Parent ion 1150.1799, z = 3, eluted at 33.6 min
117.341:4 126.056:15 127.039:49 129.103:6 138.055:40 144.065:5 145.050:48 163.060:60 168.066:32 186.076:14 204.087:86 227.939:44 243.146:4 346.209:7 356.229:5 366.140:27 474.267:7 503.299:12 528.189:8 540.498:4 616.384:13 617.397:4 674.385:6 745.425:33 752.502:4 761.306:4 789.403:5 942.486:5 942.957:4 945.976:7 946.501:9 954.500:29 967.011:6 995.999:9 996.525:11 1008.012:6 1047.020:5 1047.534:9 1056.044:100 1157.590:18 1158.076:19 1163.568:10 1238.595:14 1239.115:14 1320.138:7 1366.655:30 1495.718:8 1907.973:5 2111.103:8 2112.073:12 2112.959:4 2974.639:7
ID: LNKFLEPYN[Glycan:HexNAc2Hex7]DSIQAQK (highly likely)
Monoisotopic mass: 3447.5074 Da | Mass error: +3.0 ppm | Matched intensity: 52% | Backbone bonds with an ion: 8 of 15 | Observed mass: 3447.518 Da | Order taken from the database: L1-K3, P7-N9, S11-I12, A14-K16
Peak annotations: 346.209: y3; 474.267: y4; 674.385: y6; 789.403: y7; 1163.568: y10; 356.229: b3; 503.299: b4; 616.384: b5; 745.425: b6; 129.103: y1-H2O; 243.146: b4-H2O²⁺; 138.055: HexNAc fragment; 144.065: HexNAc fragment; 168.066: HexNAc-2H2O; 186.076: HexNAc-H2O; 204.087: HexNAc; 366.140: HexHexNAc; 528.189: Hex2HexNAc; 954.500: Y0²⁺; 1056.044: Y1²⁺; 1238.595: Y3²⁺; 1907.973: Y0

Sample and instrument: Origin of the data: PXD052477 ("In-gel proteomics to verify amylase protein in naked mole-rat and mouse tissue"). Species listed for the study: Mus musculus and Heterocephalus glaber. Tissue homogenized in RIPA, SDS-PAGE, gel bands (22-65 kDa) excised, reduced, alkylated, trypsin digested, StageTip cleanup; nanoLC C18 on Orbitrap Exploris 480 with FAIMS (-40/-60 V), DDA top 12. Digestion was done with trypsin. Instrument: Orbitrap Exploris 480 (fragmentation by HCD).